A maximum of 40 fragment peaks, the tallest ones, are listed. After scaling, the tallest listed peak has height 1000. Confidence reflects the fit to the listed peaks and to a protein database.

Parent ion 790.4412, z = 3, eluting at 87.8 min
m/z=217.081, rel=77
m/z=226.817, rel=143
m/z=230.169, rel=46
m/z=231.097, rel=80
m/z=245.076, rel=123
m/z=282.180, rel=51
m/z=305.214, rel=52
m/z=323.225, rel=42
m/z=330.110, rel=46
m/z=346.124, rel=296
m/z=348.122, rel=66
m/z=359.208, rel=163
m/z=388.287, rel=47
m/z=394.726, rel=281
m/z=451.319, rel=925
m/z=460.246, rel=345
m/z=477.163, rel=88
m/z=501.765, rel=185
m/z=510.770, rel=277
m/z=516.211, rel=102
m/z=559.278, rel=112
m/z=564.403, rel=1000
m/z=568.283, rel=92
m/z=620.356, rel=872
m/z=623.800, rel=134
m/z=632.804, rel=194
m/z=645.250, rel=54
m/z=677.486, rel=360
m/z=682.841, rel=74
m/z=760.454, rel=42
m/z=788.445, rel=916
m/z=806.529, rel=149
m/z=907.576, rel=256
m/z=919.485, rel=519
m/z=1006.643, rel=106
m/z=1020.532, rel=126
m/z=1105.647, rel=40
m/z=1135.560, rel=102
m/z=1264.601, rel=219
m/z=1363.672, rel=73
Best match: (tmtpro)-SLDPAMTDEVVTEIIK(tmtpro)
Estimated probability: 0.99
Molecular formula: C92[13C]14H179N19[15N]4O34S
Calculated monoisotopic mass: 2368.3057 Da
Precursor error: -1.6 ppm
Share of listed intensity explained: 75%
Cleavages seen: 12 of 15
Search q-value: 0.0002
Neutral mass: 2368.302 Da
Order not shown by the fragments: S1-D3, P4-A5
Interpreted peaks: y2 at 564.403, y1 at 451.319, b5 at 788.445, b3 at 620.356, b6 at 919.485, y3 at 677.486, int TDE at 346.124, y5 at 907.576, b9 at 1264.601, y4 at 806.529, b7 at 1020.532, int DE at 245.076, y6 at 1006.643, int PAMTD at 516.211, b8 at 1135.560, int MTDE at 477.163, int TE at 231.097, int TD at 217.081, b10 at 1363.672, int MTD at 348.122, int PAMTDE at 645.250, whole tag at 305.214, int MTD-H2O at 330.110, a5 at 760.454

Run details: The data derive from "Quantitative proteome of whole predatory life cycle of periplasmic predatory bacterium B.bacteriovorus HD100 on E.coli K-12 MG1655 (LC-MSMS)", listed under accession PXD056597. The biological source of the sample is Bdellovibrio bacteriovorus HD100. Protease: trypsin. Instrument | Orbitrap Fusion Lumos.